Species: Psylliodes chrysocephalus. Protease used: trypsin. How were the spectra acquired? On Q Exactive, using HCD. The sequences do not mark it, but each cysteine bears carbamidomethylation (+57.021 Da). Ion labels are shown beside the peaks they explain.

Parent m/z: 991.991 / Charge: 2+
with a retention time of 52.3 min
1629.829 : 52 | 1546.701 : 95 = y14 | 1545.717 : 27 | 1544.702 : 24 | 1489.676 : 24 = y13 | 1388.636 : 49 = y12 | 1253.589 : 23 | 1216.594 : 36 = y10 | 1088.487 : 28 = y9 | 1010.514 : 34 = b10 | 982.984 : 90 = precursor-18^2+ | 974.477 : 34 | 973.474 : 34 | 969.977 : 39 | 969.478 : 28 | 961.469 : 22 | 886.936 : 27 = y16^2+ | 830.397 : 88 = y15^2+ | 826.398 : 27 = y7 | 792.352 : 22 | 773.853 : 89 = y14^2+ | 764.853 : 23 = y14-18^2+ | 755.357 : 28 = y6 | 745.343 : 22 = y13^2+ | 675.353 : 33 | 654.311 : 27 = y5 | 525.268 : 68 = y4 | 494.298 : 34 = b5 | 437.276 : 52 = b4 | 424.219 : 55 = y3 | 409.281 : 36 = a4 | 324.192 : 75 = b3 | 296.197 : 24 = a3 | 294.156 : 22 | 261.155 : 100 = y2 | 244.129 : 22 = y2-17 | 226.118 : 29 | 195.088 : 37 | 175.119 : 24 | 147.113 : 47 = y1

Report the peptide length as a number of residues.
The peptide has 18 residues.

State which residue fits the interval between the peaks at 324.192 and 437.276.
Between the peaks lies a gap of 113.084, matching leucine or isoleucine (L/I), for which the residue mass is 113.084.

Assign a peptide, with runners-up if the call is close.
1. (-17.03)-QVIIGTGDKDFATETYNK (99%)

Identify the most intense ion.
The m/z 261.155 peak is y2, meaning the last 2 residues (NK), charge 1+.

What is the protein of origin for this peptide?
Uncharacterized protein (PSYICH_LOCUS7376, A0A9P0GDR3), residues 196 to 213.

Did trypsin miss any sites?
1 found, after K9.

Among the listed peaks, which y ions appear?
y1, y2, y3, y4, y5, y6, y7, y9, y10, y12, y13, y14, y15 and y16.